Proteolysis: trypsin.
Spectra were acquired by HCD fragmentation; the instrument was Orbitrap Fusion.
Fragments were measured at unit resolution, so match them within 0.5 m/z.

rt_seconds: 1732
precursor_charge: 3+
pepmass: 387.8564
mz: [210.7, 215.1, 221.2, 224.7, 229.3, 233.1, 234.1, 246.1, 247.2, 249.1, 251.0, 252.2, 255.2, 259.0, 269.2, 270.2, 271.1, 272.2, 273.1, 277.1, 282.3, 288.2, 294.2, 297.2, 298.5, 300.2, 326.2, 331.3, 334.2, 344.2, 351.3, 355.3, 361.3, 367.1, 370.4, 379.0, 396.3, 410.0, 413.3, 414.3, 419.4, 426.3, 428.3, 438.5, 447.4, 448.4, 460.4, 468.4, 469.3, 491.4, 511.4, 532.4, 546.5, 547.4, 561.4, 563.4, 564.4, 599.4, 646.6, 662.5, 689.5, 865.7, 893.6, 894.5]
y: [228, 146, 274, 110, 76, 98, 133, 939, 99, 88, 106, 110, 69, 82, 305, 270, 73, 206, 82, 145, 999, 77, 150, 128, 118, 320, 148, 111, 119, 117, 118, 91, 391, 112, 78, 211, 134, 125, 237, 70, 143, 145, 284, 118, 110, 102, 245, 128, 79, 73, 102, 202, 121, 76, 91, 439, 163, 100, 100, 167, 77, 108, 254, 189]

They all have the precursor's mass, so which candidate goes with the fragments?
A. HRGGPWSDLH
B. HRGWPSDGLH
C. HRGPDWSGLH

C

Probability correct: 99%
Peak annotations:
224.7 → b4++
269.2 → y2
282.3 → b5++
294.2 → b2
300.2 → y5++
326.2 → y3
334.2 → b3-NH3
351.3 → b3
413.3 → y4
414.3 → y4 13C
447.4 → b8++
563.4 → b5
564.4 → b5 13C
599.4 → y5
893.6 → b8